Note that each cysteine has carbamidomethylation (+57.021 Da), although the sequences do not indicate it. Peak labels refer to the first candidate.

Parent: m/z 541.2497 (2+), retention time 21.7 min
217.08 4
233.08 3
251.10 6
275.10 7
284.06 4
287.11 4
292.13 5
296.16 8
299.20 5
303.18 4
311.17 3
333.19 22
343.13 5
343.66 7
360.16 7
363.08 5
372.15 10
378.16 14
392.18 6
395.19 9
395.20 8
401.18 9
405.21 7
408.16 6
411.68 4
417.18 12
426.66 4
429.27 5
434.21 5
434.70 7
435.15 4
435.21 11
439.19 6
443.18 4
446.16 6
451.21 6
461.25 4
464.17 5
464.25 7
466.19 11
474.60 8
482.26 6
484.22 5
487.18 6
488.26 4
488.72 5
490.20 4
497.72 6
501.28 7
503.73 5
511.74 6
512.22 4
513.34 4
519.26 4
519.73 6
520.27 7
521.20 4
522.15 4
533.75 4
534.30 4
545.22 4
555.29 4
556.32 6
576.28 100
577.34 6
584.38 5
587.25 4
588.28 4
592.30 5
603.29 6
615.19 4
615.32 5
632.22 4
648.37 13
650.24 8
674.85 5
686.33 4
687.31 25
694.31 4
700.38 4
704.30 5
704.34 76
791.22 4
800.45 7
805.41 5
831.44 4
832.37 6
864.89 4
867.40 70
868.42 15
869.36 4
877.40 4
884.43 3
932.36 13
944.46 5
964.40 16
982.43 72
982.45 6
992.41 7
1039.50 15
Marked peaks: 576.28 is y5, 704.34 is y6, 982.43 is y8, 867.40 is y7, 687.31 is y6-17, 333.19 is y2, 964.40 is y8-18, 378.16 is b3, 372.15 is int. QGDA, 343.66 is y6-18^2, 360.16 is b3-18, 292.13 is int. YQ, 434.21 is y7^2, 519.26 is y4, 686.33 is y6-18
Sequence: VDYQGDAWK
How sure: near certain
Formula: C49H68N12O16
Theoretical neutral mass: 1080.4876 Da
Error: -2.6 ppm
Bonds covered: 6 of 8
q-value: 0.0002
Protein match: Conserved hypothetical membrane protein (CCNA_03363, A0A0H3CD27)
Protein positions: 62-70
Residues the ladder does not order: D6-A7, W8-K9

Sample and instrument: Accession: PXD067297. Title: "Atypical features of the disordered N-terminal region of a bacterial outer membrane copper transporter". Species: Caulobacter vibrioides NA1000. Experimental condition: strain: NA1000; medium: PYE. Protease: trypsin. Acquisition instrument: timsTOF Pro.